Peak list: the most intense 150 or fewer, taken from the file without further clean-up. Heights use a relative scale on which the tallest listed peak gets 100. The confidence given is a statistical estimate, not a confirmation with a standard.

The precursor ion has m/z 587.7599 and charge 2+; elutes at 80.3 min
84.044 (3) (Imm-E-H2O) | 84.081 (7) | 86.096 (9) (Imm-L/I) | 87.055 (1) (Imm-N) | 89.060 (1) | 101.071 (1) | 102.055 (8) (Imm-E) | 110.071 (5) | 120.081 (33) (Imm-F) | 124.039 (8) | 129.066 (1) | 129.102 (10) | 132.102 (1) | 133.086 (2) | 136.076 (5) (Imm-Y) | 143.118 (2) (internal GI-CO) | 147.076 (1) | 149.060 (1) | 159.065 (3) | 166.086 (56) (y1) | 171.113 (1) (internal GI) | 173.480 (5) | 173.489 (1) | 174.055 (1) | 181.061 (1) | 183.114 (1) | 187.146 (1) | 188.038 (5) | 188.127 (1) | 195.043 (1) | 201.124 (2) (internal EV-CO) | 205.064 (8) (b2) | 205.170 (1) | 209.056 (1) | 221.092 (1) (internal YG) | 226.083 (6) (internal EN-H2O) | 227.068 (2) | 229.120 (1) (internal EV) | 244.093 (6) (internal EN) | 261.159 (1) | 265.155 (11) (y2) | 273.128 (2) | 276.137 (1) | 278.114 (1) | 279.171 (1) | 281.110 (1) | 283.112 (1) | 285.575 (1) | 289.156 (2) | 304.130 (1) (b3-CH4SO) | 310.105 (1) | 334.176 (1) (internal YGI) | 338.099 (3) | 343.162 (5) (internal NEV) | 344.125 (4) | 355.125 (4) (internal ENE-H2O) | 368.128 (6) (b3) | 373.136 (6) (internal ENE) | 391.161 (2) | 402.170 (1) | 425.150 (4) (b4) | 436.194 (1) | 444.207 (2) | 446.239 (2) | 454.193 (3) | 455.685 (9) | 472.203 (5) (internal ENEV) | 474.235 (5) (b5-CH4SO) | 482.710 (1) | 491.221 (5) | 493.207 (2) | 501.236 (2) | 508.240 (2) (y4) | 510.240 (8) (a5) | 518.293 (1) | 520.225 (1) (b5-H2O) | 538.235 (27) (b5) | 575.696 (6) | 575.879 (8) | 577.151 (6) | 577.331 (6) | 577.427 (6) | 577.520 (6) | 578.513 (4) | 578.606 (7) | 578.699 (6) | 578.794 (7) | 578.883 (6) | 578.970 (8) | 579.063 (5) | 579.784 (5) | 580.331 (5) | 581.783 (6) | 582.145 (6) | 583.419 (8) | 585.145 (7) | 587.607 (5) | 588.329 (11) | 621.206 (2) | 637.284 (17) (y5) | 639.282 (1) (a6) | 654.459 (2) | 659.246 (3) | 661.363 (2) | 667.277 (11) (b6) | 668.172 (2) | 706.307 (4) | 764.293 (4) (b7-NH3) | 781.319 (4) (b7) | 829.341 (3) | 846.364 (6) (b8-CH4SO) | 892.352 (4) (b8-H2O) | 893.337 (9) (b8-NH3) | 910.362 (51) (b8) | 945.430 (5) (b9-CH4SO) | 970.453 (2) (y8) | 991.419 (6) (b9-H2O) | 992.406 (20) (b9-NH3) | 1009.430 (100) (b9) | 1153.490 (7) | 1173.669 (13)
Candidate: GM(ox)YGIENEVF
Match probability: 99%
Next best: none
Precursor mass error: +3.4 ppm | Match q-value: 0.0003 | Protein: L-lactate dehydrogenase B chain (LDHB, P07195) | Location: 280-289 | Organism: Homo sapiens | Neutral mass: 1173.505 Da

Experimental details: Species: Homo sapiens. The sample: run type: fraction series; strain: SK-N-MC expressing HLA-A*02:01; material: cells; health: Ewing sarcoma; treatment: untreated; extract: HLA class I peptides (bb7.2 immunoprecipitation); fraction: 7. The analysis was done without digesting the sample with a protease. Tandem mass spectra were obtained on Orbitrap Fusion.